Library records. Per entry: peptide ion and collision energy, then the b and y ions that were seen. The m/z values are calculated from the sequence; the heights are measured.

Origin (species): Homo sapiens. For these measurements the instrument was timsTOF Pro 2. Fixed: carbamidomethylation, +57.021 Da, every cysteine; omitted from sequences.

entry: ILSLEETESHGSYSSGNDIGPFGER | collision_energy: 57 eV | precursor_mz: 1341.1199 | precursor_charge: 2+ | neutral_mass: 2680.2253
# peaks
1235.57/74 y12
1148.53/27 y11
775.41/82 y7
662.33/81 y6
556.33/100 b5
361.18/89 y3

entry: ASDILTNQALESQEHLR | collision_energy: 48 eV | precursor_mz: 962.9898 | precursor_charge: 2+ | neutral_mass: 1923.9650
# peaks
1538.79/41 y13
1210.62/100 y10
1082.56/28 y9
1011.52/45 y8
898.44/55 y7
843.42/57 b8
769.40/74 y6
682.36/47 y5
554.30/52 y4
500.27/90 b5
387.19/8 b4

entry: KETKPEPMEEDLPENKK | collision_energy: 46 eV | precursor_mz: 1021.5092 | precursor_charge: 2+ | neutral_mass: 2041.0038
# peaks
1329.64/25 y11
1314.59/34 b11
1199.56/15 b10
1101.54/85 y9
972.50/57 y8
728.43/40 y6
713.38/43 b6
615.35/87 y5
584.34/42 b5
518.29/100 y4
487.29/62 b4
359.19/39 b3
258.14/89 b2

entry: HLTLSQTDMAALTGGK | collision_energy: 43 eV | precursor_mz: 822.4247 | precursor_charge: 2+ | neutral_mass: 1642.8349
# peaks
1179.57/68 y12
1169.56/48 b11
1098.52/48 b10
896.45/31 b8
748.40/92 y8
680.37/75 b6
617.36/95 y7
552.31/100 b5
546.32/84 y6
362.20/70 y4
352.20/60 b3